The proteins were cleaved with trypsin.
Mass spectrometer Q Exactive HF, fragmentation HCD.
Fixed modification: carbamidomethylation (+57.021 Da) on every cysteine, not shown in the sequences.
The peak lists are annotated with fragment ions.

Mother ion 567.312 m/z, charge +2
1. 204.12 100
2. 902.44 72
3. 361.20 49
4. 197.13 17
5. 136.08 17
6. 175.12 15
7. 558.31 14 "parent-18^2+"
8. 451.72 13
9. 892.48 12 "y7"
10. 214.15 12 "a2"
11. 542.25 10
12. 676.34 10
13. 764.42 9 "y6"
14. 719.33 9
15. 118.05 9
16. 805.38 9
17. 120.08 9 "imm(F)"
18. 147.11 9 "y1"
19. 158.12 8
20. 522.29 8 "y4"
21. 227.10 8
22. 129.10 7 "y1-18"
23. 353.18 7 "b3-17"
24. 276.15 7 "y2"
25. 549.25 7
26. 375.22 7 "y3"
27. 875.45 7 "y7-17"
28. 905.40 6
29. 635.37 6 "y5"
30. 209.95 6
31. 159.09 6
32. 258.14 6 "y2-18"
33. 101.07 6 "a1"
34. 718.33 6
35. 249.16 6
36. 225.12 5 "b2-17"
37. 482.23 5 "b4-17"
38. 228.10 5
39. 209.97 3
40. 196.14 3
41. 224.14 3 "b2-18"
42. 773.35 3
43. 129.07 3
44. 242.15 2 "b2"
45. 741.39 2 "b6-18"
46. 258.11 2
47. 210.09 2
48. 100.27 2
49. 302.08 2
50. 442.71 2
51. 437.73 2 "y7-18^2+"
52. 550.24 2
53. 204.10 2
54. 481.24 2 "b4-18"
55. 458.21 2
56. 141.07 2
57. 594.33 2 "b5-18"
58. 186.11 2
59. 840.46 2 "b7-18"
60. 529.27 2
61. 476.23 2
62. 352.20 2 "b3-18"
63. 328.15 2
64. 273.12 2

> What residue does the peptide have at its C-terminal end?
The residue is lysine (K).

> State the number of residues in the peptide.
9 residues.

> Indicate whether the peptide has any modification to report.
No, nothing to report.

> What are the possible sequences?
QIQELFVEK
Confidence: 99%

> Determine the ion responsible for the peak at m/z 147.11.
The ion y1 gives the peak at m/z 147.11; it corresponds to the last residue (K), charge 1+.